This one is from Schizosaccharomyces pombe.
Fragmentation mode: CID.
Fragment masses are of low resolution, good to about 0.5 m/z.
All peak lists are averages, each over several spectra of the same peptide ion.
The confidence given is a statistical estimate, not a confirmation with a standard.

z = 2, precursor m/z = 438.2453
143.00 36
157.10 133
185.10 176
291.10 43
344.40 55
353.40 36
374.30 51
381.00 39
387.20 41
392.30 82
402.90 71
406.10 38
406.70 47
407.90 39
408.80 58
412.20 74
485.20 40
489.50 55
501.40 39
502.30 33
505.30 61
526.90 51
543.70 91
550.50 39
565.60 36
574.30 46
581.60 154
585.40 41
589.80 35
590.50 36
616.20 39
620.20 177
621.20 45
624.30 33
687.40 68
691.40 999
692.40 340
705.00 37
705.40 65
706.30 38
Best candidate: ALADLTGSK
Reliability: confident
Modified residues: none
Chemical formula: C37H66N10O14
Calculated monoisotopic mass: 874.4760 Da
Share of listed intensity explained: 60%
Source protein: Xylulose kinase (xks1, Q9C0U6)
Position in protein: 146-154
Species: Schizosaccharomyces pombe
Order taken from the database: A1-L2, G7-K9
Interpreted peaks:
143.00 36 unknown
157.10 133 a2
185.10 176 b2
291.10 43 y3
344.40 55 unknown
353.40 36 unknown
374.30 51 y4-H2O
381.00 39 unknown
387.20 41 unknown
392.30 82 y4
402.90 71 unknown
406.10 38 unknown
406.70 47 unknown
407.90 39 unknown
408.80 58 unknown
412.20 74 unknown
485.20 40 unknown
489.50 55 unknown
501.40 39 unknown
502.30 33 unknown
505.30 61 y5
526.90 51 unknown
543.70 91 unknown
550.50 39 unknown
565.60 36 unknown
574.30 46 unknown
581.60 154 unknown
585.40 41 b6
589.80 35 unknown
590.50 36 unknown
616.20 39 unknown
620.20 177 y6
621.20 45 y6 iso1
624.30 33 b7-H2O
687.40 68 unknown
691.40 999 y7
692.40 340 y7 iso1
705.00 37 unknown
705.40 65 unknown
706.30 38 unknown